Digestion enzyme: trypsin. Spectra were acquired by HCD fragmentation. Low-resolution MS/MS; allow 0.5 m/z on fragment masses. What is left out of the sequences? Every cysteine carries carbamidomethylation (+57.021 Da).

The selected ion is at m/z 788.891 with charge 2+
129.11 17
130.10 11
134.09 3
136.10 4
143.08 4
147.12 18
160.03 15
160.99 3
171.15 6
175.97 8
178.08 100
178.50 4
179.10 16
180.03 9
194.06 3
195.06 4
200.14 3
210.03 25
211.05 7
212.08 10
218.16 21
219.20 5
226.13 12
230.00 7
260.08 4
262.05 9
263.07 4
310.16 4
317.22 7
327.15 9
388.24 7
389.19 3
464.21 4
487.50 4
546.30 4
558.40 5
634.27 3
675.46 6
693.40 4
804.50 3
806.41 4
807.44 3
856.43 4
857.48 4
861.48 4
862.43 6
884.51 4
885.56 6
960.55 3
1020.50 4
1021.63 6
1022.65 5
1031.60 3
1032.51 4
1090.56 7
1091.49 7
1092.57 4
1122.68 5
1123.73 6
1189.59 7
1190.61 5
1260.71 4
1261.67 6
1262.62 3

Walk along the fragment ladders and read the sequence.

The 2+ precursor at m/z 788.891 corresponds to a neutral mass of 1575.767 Da.

y series, read from the C-terminus, starting from water plus a proton (19.018):
y1 147.12: +128.10 = K/Q
y2 218.16: +71.04 = A
y3 317.22: +99.06 = V
y4 388.24: +71.02 = A
y6 558.40: +170.16 = a gap that may be A + V, or G + L/I (this step gives no order)
y8 884.51: +326.11 = a mass that would fit Y + Y
y9 1021.63: +137.12 = H
y10 1122.68: +101.05 = T
Whole peptide (MH+) minus the last y ion: 454.09 = residues left unassigned

From a start of one proton (1.007), the b ions read from the N-terminal end:
b2 230.00: +228.99 = a gap that may be D + N, or K/Q + T (this step gives no order)
b3 327.15: +97.15 = P
b ion 693.40: +366.25 = residues left unassigned
b ion 856.43: +163.03 = Y
b ion 1090.56: +234.13 = a gap that may be A + Y, or F + S, or H + P, or M(+15.99) + S (this step gives no order)
b ion 1189.59: +99.03 = V
b ion 1260.71: +71.12 = A
What is left from the last b ion to MH+ less water: 298.05 = residues left unassigned

The complement of y 1122.68 lies 127.95 from b 327.15: K/Q
The complement of y 558.40 lies 162.95 from b 856.43: Y
The complement of y 558.40 lies 71.18 from b 1090.56: A

From these steps alone: [228.99]P(K/Q)THYYAVAVA(K/Q).

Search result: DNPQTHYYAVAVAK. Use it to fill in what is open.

228.99 Da is DN, whose residues add up to 229.070.
Its calculated mass is 1575.768 Da, and the precursor gives 1575.767.

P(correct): 99%
Fragment ions:
- y1-H2O, 129.11
- imm(Y), 136.10
- y1, 147.12
- y2-H2O, 200.14
- b2-H2O, 212.08
- y2, 218.16
- b2, 230.00
- b3-NH3, 310.16
- y3, 317.22
- b3, 327.15
- y4, 388.24
- y6, 558.40
- b6, 693.40
- b7, 856.43
- y8, 884.51
- y9, 1021.63
- y9 isotope, 1022.65
- b9, 1090.56
- y10, 1122.68
- b10, 1189.59
- b10 isotope, 1190.61
- b11, 1260.71